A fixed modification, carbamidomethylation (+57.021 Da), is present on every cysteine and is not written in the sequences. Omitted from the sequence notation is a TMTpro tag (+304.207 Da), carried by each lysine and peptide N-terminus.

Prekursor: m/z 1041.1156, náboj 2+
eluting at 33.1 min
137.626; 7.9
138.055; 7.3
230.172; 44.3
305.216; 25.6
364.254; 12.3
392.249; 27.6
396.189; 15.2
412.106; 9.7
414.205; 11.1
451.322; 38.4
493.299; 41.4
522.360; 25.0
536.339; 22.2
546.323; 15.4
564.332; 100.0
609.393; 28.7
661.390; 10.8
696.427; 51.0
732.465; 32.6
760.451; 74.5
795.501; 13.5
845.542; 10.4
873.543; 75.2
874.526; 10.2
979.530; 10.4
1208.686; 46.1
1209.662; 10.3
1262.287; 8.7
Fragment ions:
- tag ion, 305.216
- a1, 364.254
- b1, 392.249
- y1, 451.322
- b2, 493.299
- y2, 522.360
- a3, 536.339
- b3-H2O, 546.323
- b3, 564.332
- y3, 609.393
- b4, 661.390
- y4, 696.427
- a5, 732.465
- b5, 760.451
- y5, 795.501
- a6, 845.542
- b6, 873.543
- y9, 1208.686
Plausible peptides:
1. STAPVLPTNTVSSAK, confident, 99%
Mods: only the fixed ones | Chemical formula: C79[13C]14H159N19[15N]4O29 | Error: +6.8 ppm | Intensity explained: 83% | Bonds covered: 11 of 14 | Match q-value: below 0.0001 | Species: Mus musculus | Measured neutral mass: 2080.217 Da | Order taken from the database: P7-T10

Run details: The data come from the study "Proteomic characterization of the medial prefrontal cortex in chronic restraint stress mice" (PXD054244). The biological source of the sample is Mus musculus. The sample: material: medial prefrontal cortex. Digest: trypsin. Acquisition was done on Orbitrap Fusion Lumos.